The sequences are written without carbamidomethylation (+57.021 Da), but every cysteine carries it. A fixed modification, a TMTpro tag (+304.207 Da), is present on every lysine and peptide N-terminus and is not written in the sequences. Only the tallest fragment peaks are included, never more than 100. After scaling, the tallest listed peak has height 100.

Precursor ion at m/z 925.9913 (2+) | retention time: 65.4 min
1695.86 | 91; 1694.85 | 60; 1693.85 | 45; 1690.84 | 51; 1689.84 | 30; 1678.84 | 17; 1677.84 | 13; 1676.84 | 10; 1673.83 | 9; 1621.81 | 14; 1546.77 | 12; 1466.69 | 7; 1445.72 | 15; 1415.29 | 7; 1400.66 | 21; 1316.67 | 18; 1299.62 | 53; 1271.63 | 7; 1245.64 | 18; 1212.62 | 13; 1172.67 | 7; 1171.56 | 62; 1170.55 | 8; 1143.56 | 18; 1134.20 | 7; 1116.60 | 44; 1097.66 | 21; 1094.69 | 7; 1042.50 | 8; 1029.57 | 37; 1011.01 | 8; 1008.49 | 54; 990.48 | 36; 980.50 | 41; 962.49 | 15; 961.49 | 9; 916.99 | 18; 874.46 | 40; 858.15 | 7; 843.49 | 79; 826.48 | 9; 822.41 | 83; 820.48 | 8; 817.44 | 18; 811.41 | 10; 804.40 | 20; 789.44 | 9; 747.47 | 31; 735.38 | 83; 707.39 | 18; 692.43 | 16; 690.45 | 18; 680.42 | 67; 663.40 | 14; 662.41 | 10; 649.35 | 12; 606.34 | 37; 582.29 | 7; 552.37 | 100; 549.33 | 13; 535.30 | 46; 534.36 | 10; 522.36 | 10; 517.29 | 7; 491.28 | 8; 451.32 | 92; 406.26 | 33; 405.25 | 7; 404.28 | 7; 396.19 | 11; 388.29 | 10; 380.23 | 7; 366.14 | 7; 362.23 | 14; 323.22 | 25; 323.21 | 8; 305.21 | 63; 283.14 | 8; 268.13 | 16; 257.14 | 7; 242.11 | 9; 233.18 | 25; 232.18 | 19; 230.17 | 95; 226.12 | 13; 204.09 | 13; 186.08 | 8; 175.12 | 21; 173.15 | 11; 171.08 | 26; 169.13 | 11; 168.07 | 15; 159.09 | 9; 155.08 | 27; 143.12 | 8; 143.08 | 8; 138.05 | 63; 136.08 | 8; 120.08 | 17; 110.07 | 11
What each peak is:
Y immonium	136.08
W immonium	159.09
intact tag	305.21
b1	406.26
y1	451.32
b2-18	517.29
y2-18	534.36
b2	535.30
y2	552.37
b3	606.34
y3-18	662.41
y3-17	663.40
y3	680.42
a4	707.39
b4	735.38
b5-18	804.40
b5	822.41
y4	843.49
prec-18^2	916.99
a6	980.50
b6-18	990.48
b6	1008.49
y5	1029.57
y6	1116.60
a7	1143.56
b7	1171.56
y7	1245.64
a8	1271.63
b8	1299.62
y8	1316.67
b9	1400.66
y9	1445.72
Peptide matches: {"TEAESWYQTK": "99%"}
Molecular formula: C71[13C]14H129N15[15N]4O26 | Calculated mass: 1849.9707 Da | Share of listed intensity explained: 50% | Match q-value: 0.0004 | From protein: Keratin, type II cytoskeletal 5 (KRT5, P13647) | Protein positions: 355-364 | Measured neutral mass: 1849.968 Da

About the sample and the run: Derived from Homo sapiens. The digestion used trypsin. Spectra were recorded on Orbitrap Exploris 480 using HCD fragmentation.